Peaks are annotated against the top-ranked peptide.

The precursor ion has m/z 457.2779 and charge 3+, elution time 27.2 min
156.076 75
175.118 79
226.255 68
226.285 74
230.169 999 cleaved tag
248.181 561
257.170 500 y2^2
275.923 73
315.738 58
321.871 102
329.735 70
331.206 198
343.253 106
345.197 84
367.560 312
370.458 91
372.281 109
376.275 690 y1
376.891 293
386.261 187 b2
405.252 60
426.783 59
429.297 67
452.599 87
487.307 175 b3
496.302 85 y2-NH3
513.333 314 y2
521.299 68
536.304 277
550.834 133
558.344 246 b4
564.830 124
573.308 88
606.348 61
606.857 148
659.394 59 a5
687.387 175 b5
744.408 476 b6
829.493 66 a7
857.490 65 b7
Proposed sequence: [+229.1629]-GVTAEGIHK[+229.1629]
Match confidence: very strong
Modifications: a TMT 6/10/11-plex tag on the N-terminus and a TMT 6/10/11-plex tag on K9
Formula: C55[13C]8H106N14[15N]2O17
Bond coverage: 7 of 8
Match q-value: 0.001
Protein match: Little elongation complex subunit 1 (ICE1, Q9Y2F5)
Residues: 1861-1869
Observed mass: 1368.812 Da

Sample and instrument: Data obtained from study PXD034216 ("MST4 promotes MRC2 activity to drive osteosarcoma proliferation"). Origin (species): Homo sapiens. Conditions of this sample: strain: SaOS-2; material: osteosarcoma cells; tmt mix: MST4 overexpression and empty vector control, three replicates each. Proteolysis was carried out with trypsin. MS/MS on Orbitrap Fusion, fragmentation by HCD.